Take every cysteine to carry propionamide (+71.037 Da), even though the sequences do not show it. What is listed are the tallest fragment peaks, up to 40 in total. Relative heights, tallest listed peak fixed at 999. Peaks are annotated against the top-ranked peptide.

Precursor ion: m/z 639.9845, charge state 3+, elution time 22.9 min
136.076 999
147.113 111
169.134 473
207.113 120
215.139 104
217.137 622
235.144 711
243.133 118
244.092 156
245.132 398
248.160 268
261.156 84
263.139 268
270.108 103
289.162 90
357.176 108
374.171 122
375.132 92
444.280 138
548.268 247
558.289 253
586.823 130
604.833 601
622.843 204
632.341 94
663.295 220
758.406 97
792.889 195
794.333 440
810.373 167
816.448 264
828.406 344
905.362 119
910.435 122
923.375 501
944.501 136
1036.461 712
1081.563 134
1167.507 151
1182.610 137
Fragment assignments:
- 147.113: y1+
- 248.160: y2+
- 444.280: y4+
- 816.448: y8+
- 944.501: y9+
- 1081.563: y10+
- 1182.610: y11+
- 792.889: y14++
- 828.406: y15++
- 263.139: b2+
- 632.341: y12-H2O++
- 235.144: a2+
- 375.132: int. ACE
- 136.076: imm(Y)
Suggested sequence: VYACEVTHQGLS[Formyl]SPVTK
Confidence: 45%
Also possible: VYACEVTHQGLSS[Formyl]PVTK (confidence 45%)
These differ only in where the modification sits.
Observed mass: 1916.932 Da

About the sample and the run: The sample is from Homo sapiens. Pathological Tau was isolated from post-mortem brain tissue of people with different tauopathies to find disease-specific molecular features. This subset compares progressive supranuclear palsy, corticobasal degeneration and Pick's disease in one brain region (Brodmann area 39). Conditions of this sample: material: brain tissue, Brodmann area 39; extract: sarkosyl-insoluble fraction; clinical group: progressive supranuclear palsy. Digestion was done with trypsin. Data were collected with HCD fragmentation on Q Exactive HF.